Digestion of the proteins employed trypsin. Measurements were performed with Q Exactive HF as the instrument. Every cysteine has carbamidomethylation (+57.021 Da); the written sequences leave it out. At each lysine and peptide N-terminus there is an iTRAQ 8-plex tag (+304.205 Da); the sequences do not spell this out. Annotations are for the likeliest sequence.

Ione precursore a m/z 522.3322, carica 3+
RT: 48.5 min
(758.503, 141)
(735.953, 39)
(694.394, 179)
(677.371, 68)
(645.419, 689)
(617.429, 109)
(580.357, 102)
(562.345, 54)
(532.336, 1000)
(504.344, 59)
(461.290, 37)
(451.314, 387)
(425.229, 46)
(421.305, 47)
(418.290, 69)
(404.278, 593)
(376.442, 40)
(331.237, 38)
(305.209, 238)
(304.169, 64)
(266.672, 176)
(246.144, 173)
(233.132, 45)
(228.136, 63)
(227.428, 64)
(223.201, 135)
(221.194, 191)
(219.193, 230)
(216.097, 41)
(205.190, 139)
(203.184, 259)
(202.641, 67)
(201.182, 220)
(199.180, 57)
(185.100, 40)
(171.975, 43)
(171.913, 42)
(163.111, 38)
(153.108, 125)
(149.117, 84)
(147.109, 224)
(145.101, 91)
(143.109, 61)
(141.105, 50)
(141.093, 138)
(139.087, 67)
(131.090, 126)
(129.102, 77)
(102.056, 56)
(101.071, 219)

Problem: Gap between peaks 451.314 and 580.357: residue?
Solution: The spacing of 129.043 matches glutamate (E), whose residue mass is 129.043.

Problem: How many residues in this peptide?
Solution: 8 residues long.

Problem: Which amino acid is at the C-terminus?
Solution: That is lysine (K).

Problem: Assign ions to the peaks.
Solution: 451.314 y1, 580.357 y2, 694.394 y3, 404.278 b1, 532.336 b2, 645.419 b3, 758.503 b4, 562.345 y2-18, 677.371 y3-17, 504.344 a2, 617.429 a3, 101.071 Q immonium, 102.056 E immonium, 305.209 tag ion

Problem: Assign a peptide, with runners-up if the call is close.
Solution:
1. VQLLLNEK, near certain, 99%